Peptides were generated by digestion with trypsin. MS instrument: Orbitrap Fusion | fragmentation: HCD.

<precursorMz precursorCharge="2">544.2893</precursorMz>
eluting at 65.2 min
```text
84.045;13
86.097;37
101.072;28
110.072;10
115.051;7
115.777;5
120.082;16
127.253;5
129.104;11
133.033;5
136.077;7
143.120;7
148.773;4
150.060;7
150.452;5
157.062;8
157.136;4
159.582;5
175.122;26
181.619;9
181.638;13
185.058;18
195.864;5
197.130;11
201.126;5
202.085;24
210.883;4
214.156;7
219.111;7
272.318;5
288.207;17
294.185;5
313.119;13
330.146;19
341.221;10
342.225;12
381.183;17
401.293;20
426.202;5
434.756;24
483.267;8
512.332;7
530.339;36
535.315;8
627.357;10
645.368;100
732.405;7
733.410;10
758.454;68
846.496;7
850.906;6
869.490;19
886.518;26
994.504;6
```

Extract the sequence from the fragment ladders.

Since the precursor at m/z 544.2893 has charge 2+, its neutral mass is 1086.564 Da.

The y ladder begins at 19.018 (water plus a proton) and is read from the C-terminus:
y1 175.122: +156.104 = R
y2 288.207: +113.085 = L/I
y3 401.293: +113.086 = L/I
y4 530.339: +129.046 = E
y5 645.368: +115.029 = D
y6 758.454: +113.086 = L/I
y7 886.518: +128.064 = Q
From the end of the y ladder to the whole peptide (MH+): 201.05 = a stretch of undetermined residues

We read the b series from the N-terminus, starting from a proton (1.007):
b2 202.085: +201.078 = possibly N + S (order not shown)
b3 330.146: +128.061 = Q

From these steps alone: [gap 201.078]QLDELLR. Mass does not tell L from I, so L stands for either.

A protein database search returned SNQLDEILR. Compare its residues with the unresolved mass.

The gap of 201.078 is SN, calculated 201.075.
Whole peptide: calculated 1086.567 Da, measured 1086.564.

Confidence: 0.99
Peaks accounted for: 175.12 -> y1; 288.21 -> y2; 401.29 -> y3; 530.34 -> y4; 645.37 -> y5; 758.45 -> y6; 886.52 -> y7; 202.09 -> b2; 330.15 -> b3; 512.33 -> y4-H2O; 627.36 -> y5-H2O; 869.49 -> y7-NH3; 434.76 -> y7-H2O^2; 185.06 -> b2-NH3; 313.12 -> b3-NH3; 426.20 -> b4-NH3; 84.05 -> immonium E-H2O; 86.10 -> immonium L/I; 101.07 -> immonium Q